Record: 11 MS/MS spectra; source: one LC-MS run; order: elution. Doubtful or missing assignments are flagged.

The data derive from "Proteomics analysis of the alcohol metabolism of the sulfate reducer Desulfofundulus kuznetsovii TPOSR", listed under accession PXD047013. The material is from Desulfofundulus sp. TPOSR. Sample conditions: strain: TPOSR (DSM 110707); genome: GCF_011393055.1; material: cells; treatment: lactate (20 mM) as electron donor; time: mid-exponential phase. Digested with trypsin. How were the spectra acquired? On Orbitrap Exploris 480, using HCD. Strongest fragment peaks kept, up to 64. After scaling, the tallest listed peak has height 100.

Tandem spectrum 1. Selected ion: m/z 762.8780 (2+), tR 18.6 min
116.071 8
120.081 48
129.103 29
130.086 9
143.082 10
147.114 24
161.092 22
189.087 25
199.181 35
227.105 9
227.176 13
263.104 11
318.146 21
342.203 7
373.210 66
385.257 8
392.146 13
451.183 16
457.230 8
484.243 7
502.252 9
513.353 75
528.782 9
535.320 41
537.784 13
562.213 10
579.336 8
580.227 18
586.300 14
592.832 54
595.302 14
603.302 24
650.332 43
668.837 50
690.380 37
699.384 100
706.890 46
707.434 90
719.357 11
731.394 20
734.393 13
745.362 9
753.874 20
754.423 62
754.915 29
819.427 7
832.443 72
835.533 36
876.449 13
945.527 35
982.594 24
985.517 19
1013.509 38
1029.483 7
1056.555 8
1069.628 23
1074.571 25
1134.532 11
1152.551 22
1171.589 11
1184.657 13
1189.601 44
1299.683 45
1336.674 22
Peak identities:
832.44: y7
373.21: y3
668.84: y11(2+)
120.08: imm(F)
1189.60: y10
945.53: y8
129.10: y1-H2O
189.09: b2
1074.57: y9
147.11: y1
603.30: y5
1152.55: b10
1336.67: y11
161.09: a2
318.15: b3-H2O
731.39: y6
753.87: precursor-H2O(2+)
580.23: b5
451.18: b4
586.30: y10-H2O(2+)
595.30: y10(2+)
392.15: internal FDE
537.78: y9(2+)
719.36: y12(2+)
1134.53: b10-H2O
1171.59: y10-H2O
263.10: internal FD
562.21: b5-H2O
528.78: y9-H2O(2+)
502.25: y4
130.09: y1-NH3
227.11: internal EP
1056.56: y9-H2O
484.24: y4-H2O
Sequence: STFDEITKTEPEK
Conf.: 99%
Monoisotopic mass: 1523.7355 Da
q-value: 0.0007
Peptide ends: one end was not made by the enzyme

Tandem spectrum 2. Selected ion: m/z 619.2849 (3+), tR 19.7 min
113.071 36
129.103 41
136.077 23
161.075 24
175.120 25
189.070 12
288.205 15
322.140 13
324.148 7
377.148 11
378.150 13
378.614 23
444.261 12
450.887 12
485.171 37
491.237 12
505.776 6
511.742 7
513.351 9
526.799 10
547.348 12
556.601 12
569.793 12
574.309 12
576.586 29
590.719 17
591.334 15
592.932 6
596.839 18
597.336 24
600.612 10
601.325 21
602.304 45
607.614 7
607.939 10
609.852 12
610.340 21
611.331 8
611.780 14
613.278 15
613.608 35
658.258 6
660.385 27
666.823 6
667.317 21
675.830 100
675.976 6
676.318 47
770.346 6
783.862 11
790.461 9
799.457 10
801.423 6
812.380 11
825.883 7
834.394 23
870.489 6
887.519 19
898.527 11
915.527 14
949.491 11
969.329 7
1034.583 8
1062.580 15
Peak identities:
675.83: y11(2+)
129.10: y1-H2O
613.61: precursor-NH3(3+)
161.08: a2
136.08: imm(Y)
834.39: y14(2+)
667.32: y11-NH3(2+)
887.52: y7
613.28: precursor-H2O(3+)
189.07: b2
556.60: y14(3+)
444.26: y7(2+)
783.86: y13(2+)
790.46: y6
513.35: y4
825.88: y14-NH3(2+)
969.33: b9
666.82: y11-H2O(2+)
870.49: y7-NH3
Sequence: GMTTDPDVNPNYIRPK with a calcium ion in place of two protons (+37.947 Da) (unlocalised)
Conf.: 40%

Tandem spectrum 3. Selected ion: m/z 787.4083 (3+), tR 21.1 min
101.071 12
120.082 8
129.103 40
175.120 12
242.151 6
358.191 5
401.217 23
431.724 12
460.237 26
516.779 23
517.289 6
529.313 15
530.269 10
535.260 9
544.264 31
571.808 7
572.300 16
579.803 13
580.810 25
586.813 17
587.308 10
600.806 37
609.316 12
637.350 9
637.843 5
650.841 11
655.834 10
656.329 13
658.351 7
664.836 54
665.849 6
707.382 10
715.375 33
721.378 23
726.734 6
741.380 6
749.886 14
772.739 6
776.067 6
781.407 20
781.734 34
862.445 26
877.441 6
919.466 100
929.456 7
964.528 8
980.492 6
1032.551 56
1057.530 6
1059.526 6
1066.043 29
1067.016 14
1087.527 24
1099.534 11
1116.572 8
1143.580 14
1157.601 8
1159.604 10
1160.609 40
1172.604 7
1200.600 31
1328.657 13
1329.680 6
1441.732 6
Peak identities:
919.47: y8
1032.55: y9
664.84: b12(2+)
1160.61: y10
600.81: b11(2+)
781.73: precursor-NH3(3+)
715.38: y6
544.26: b10(2+)
1200.60: b11
1066.04: y19(2+)
862.45: y7
460.24: y8(2+)
580.81: y10(2+)
1087.53: b10
516.78: y9(2+)
721.38: b13(2+)
401.22: y3
781.41: precursor-H2O(3+)
572.30: y10-NH3(2+)
529.31: y4
749.89: b14(2+)
1143.58: y10-NH3
1328.66: b12
656.33: b12-NH3(2+)
431.72: y7(2+)
101.07: imm(Q)
175.12: y1
707.38: y13(2+)
655.83: b12-H2O(2+)
535.26: b10-H2O(2+)
637.35: y11(2+)
1116.57: y20(2+)
120.08: imm(F)
1172.60: a11
658.35: y5
571.81: y10-H2O(2+)
929.46: b8-H2O
242.15: internal IQ
741.38: b14-NH3(2+)
1057.53: y19-NH3(2+)
1059.53: a10
358.19: y6(2+)
Sequence: KTPERDGYS(-h2o)AIQLGFGEKPER
Conf.: 45%
Runners-up: KTPERD(-h2o)GYSAIQLGFGEKPER (prob. 20%); KTPE(-h2o)RDGYSAIQLGFGEKPER (prob. 20%)
The peaks do not settle the modification site.

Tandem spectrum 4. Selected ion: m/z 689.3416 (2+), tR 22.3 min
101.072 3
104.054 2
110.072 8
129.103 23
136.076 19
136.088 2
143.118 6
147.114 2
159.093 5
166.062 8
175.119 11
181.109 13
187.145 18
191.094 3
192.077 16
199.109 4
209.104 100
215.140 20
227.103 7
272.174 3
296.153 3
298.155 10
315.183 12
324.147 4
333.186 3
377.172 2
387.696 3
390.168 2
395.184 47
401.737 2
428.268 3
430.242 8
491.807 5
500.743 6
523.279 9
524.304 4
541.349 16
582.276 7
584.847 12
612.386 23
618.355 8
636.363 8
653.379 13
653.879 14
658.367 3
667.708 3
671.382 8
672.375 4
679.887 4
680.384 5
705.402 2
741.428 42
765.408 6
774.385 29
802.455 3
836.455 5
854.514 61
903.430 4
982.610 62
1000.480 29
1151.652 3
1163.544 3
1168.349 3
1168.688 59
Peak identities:
1000.48: y9
774.39: y7
129.10: y1-H2O
215.14: b2
136.08: imm(Y)
187.15: a2
582.28: y10(2+)
500.74: y9(2+)
903.43: b8
1163.54: y10
387.70: y7(2+)
101.07: imm(Q)
104.05: imm(M)
147.11: y1
Sequence: TLYPEPMAEAQK
Conf.: 60%

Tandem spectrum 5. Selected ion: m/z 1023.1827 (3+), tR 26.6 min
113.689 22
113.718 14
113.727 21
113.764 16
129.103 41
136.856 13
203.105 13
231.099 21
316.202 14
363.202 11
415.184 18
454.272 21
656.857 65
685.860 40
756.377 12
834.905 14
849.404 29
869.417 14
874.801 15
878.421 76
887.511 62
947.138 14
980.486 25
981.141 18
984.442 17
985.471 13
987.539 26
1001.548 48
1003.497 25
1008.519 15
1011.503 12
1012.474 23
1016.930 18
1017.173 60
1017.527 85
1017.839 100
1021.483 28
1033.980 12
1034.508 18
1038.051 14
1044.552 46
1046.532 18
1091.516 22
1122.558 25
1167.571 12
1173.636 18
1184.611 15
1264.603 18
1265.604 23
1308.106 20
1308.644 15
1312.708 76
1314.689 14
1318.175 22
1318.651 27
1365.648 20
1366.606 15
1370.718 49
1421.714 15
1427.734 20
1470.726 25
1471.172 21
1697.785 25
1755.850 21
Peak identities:
878.42: b15(2+)
1312.71: y11
656.86: y11(2+)
887.51: y7
1017.17: precursor-H2O(3+)
1001.55: y8
129.10: y1-H2O
1122.56: b9
980.49: y25(3+)
454.27: b4
1755.85: b15
1427.73: y12
415.18: internal TTDP
1046.53: y18-NH3(2+)
984.44: b17(2+)
1421.71: y24(2+)
869.42: b15-H2O(2+)
1033.98: b18(2+)
756.38: y13-NH3(2+)
Sequence: KPLDTFEQYKGMTTDPDVNPNYIRPK
Conf.: 90%
Monoisotopic mass: 3066.5121 Da
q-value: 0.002
Peptide ends: one end was not made by the enzyme

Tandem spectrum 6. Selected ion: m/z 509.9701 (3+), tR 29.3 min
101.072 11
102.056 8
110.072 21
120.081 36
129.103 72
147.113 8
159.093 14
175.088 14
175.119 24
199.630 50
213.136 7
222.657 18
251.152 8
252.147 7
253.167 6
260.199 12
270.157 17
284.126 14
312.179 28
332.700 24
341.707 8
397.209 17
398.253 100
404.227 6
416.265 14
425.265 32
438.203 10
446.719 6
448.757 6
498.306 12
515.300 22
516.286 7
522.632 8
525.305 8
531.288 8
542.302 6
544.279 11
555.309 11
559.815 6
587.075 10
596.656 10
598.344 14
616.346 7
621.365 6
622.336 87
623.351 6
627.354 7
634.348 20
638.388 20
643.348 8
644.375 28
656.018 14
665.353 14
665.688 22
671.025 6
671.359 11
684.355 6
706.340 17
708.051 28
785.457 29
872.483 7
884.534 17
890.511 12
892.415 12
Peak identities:
398.25: y3-H2O
129.10: y1-H2O
120.08: imm(F)
785.46: b7
644.38: y5
638.39: b6
416.27: y3
890.51: y7
147.11: y1
531.29: y4
525.31: b5
627.35: y5-NH3
621.37: b6-NH3
Sequence: KLPDALFVIDP(ox)RK
Conf.: 70%

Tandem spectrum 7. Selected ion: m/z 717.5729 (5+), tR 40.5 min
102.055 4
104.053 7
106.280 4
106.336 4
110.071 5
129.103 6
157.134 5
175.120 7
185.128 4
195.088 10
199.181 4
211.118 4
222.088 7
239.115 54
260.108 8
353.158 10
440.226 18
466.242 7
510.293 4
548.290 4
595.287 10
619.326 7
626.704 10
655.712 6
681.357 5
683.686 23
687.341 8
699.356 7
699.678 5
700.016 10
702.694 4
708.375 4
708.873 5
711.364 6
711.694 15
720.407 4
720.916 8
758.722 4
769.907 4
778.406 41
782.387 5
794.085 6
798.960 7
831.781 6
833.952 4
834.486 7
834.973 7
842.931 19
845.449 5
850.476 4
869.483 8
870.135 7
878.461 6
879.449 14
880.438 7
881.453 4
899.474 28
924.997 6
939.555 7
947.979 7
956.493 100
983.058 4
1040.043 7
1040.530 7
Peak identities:
440.23: y7(2+)
879.45: y7
175.12: y1
619.33: y5
104.05: imm(M)
878.46: b26(3+)
782.39: y6
110.07: imm(H)
102.06: imm(E)
881.45: y25(3+)
548.29: y4
769.91: y14(2+)
Sequence: VDLSMIKPGDSVN(deam)VLGSHHGFTLLGGAPYAEMLR selected as M+1
Conf.: 30%
Runners-up: VDLSMIKPGDSVNVLGSHHGFTLLGGAPYAEMLR selected as M+2 (prob. 25%)
Deamidation and a 13C precursor both add about 1 Da.

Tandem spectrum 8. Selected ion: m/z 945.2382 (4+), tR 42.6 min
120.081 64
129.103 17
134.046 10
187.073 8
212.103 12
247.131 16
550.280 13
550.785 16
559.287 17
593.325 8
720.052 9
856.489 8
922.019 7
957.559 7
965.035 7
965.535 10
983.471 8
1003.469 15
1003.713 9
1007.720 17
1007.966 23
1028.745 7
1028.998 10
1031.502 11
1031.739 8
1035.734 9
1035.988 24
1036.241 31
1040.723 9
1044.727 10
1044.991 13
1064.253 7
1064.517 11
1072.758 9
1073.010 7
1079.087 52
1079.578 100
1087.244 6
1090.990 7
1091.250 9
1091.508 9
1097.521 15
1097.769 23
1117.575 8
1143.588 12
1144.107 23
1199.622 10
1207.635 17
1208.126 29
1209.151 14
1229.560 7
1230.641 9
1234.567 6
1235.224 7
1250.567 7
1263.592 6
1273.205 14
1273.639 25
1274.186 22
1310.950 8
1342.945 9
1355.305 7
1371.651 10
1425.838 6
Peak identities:
1079.58: y19(2+)
120.08: imm(F)
1208.13: y21(2+)
1273.64: y22(2+)
1144.11: y20(2+)
559.29: b12(2+)
550.79: b12-NH3(2+)
550.28: b12-H2O(2+)
212.10: internal GPG
965.54: y17(2+)
1199.62: y21-NH3(2+)
720.05: y19(3+)
1230.64: b13
856.49: y15(2+)
1117.58: b12
922.02: y16(2+)
Sequence: KAFTATAGPGNTLMQEPMSMAEAMRLPTVVVIQ(deam)QR selected as M+2
Conf.: 30%
Runners-up: KAFTATAGPGNTLMQEPMSMAEAMRLPTVVVIQQ(deam)R selected as M+2 (prob. 25%)

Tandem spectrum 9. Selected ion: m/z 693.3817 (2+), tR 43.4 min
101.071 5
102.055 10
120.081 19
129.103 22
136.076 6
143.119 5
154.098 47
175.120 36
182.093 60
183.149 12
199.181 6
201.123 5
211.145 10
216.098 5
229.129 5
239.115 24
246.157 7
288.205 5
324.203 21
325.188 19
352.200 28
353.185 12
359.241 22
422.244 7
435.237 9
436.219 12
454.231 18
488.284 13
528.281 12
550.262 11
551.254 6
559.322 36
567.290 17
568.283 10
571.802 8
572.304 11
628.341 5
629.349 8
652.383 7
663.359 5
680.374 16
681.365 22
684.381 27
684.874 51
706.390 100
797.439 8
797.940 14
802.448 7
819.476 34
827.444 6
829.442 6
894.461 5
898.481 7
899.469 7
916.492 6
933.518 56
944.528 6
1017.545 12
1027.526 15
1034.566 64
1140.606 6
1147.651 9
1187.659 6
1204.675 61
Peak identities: none made
Sequence: no peptide assigned

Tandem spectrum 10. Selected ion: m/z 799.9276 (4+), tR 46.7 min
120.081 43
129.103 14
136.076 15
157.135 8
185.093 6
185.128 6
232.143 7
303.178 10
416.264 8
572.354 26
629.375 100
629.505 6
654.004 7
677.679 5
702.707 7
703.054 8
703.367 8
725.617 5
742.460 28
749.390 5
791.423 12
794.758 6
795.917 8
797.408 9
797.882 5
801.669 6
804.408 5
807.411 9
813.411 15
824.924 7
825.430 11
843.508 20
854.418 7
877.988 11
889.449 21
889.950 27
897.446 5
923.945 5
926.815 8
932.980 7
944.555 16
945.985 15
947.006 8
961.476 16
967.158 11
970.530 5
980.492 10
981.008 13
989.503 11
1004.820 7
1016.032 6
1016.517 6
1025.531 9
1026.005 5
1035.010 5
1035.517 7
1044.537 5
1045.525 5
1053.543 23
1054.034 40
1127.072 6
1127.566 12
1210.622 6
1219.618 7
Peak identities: none made
Sequence: no reliable match

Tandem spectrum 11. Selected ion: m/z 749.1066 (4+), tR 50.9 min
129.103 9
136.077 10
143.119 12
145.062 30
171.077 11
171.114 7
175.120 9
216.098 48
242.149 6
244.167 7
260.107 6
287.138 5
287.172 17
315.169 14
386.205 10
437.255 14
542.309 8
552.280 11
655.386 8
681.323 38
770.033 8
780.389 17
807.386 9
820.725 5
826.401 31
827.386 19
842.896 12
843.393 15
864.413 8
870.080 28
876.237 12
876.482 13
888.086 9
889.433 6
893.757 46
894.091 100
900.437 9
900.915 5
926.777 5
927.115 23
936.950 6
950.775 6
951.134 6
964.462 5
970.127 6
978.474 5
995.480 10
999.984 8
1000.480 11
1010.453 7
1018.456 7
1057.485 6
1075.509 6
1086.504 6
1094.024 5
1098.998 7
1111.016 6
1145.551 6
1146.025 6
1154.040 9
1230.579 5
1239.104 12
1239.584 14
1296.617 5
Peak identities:
216.10: b3
681.32: y5
145.06: b2
287.17: a4
780.39: y6
315.17: b4
437.26: y3
1239.10: y23(2+)
552.28: y4
386.21: b5
136.08: imm(Y)
995.48: y8
1154.04: y21(2+)
175.12: y1
864.41: y7-NH3
1018.46: y18(2+)
260.11: internal AMG
242.15: internal AVA
1230.58: y23-NH3(2+)
Sequence: SGAVAMGLSAINLYIGQAAGDNTVEDYVR with a calcium ion in place of two protons (+37.947 Da); the site is not settled
Conf.: 40%